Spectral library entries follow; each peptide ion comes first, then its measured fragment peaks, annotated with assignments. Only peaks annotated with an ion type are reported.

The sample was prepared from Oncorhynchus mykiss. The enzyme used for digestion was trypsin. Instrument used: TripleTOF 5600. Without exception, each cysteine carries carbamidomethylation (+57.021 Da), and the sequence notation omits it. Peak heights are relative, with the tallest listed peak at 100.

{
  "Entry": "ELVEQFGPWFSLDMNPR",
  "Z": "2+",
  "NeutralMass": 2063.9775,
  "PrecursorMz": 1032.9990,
  "Mz": [243.135,272.172,357.177,369.189,386.216,517.260,979.473,1262.602,1319.611,1320.615],
  "relInt": [88,45,37,24,22,82,26,34,48,100],
  "label": ["b(2)","y(2)","int(VEQ)","y(3)-17","y(3)","y(4)","y(8)","y(10)","y(11)","b(11)"]
}
Posterior probability: 0.99

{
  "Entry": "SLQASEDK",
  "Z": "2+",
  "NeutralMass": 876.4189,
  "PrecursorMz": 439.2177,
  "Mz": [201.124,262.137,329.183,330.152,373.167,391.189,400.211,430.215,478.213,549.252,659.297,660.279,677.310,790.390],
  "relInt": [14,10,5,8,4,4,2,3,16,40,15,40,100,2],
  "label": ["b(2)","y(2)","b(3)","y(6)-18^2","y(3)-18","y(3)","b(4)","precursor-18^2","y(4)","y(5)","y(6)-18","y(6)-17","y(6)","y(7)"]
}
Posterior probability: 0.99